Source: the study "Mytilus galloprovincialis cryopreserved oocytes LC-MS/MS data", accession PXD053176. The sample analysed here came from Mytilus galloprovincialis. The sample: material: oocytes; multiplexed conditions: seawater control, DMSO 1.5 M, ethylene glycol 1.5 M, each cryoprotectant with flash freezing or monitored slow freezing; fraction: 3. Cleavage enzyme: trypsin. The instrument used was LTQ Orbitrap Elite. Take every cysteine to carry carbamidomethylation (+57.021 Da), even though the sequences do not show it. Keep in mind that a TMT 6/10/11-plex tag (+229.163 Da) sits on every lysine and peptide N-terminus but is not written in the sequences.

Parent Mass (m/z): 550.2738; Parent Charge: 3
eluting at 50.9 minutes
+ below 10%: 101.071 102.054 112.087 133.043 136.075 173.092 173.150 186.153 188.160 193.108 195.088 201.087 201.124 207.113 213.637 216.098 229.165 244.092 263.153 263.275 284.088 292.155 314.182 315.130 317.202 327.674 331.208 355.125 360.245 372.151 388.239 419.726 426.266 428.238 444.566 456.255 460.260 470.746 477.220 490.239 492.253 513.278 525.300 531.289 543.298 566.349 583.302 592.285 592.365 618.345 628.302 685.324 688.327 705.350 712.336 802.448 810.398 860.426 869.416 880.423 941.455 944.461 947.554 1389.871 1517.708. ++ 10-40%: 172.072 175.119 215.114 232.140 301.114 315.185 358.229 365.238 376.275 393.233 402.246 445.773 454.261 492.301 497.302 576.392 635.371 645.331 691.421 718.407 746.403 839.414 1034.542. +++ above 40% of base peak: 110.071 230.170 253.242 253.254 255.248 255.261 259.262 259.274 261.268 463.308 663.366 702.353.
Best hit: YVGNM[+15.9949]HGNEAVGR, probability 0.99
Modified residues: oxidation on M5; Elemental formula: C66[13C]4H110N21[15N]O22S; Monoisotopic mass: 1647.7990 Da; Intensity explained: 45%; Cleavages seen: 11 of 12; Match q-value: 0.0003; Measured neutral mass: 1647.800 Da; Order not fixed by the main ion series: G3-N4
Fragment matches:
- 175.119: y1 +R
- 232.140: y2 +G
- 331.208: y3 +V
- 402.246: y4 +A
- 531.289: y5 +E
- 645.331: y6 +N
- 702.353: y7 +G
- 839.414: y8 +H
- 393.233: b1 +Y
- 492.301: b2 +V
- 663.366: b4 +GN
- 810.398: b5 +M[+15.9949]
- 215.114: y2-NH3
- 314.182: y3-NH3
- 513.278: y5-H2O
- 628.302: y6-NH3
- 685.324: y7-NH3
- 746.403: b5-CH4SO
- 365.238: a1
- 635.371: a4
- 301.114: GNE internal
- 315.130: NEA internal
- 372.151: GNEA internal
- 102.054: imm(E)
- 110.071: imm(H)
- 112.087: imm(R-NH3)
- 136.075: imm(Y)
- 230.170: whole tag